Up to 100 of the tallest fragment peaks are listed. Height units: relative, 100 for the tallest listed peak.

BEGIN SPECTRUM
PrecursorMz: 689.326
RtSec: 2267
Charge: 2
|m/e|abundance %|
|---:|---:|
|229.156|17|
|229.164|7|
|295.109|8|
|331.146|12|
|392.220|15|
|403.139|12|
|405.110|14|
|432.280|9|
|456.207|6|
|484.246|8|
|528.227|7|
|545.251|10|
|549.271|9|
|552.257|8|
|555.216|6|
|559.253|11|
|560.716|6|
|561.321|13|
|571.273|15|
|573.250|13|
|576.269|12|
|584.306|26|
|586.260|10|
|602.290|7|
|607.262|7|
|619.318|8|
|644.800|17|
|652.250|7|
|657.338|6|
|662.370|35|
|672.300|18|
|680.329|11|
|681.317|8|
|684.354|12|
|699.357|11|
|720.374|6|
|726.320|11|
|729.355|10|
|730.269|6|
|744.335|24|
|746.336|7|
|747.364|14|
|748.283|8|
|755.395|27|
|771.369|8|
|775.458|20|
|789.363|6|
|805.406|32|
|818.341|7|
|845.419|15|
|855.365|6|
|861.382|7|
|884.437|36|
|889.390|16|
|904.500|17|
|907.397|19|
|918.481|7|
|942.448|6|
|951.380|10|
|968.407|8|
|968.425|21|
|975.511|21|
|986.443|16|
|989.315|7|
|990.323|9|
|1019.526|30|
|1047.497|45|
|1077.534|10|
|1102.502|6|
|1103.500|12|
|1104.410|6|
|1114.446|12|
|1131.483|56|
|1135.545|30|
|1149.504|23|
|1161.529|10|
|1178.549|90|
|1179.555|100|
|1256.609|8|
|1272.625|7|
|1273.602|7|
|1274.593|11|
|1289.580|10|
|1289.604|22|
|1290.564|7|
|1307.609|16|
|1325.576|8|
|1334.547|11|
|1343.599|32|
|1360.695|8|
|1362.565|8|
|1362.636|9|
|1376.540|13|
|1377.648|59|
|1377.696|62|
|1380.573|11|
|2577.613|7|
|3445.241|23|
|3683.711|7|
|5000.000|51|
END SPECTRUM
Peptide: AQMYEAISSSYK
Match confidence: secure, 99%
Mods: none
Molecular formula: C60H92N14O21S
Calculated monoisotopic mass: 1376.6282 Da
Intensity explained: 24%
Bond coverage: 7 of 11
Order not shown by the fragments: A1-Q2, S9-K12
Explained peaks: b3 at 331.146 | y4 at 484.246 | y5 at 571.273 | y11-H2O^2 at 644.800 | p-H2O^2 at 680.329 | y6 at 684.354 | y7 at 755.395 | b7-H2O at 789.363 | y8 at 884.437 | y9 at 1047.497 | y10-NH3 at 1161.529 | y10 at 1178.549 | y10 13C at 1179.555 | y11-NH3 at 1289.580

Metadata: The biological source of the sample is Adineta vaga. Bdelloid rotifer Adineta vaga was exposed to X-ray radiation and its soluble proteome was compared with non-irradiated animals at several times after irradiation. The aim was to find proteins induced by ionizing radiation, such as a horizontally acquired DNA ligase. Experimental condition: material: whole animal soluble protein extract. Protease used: trypsin. Instrument used: timsTOF Pro.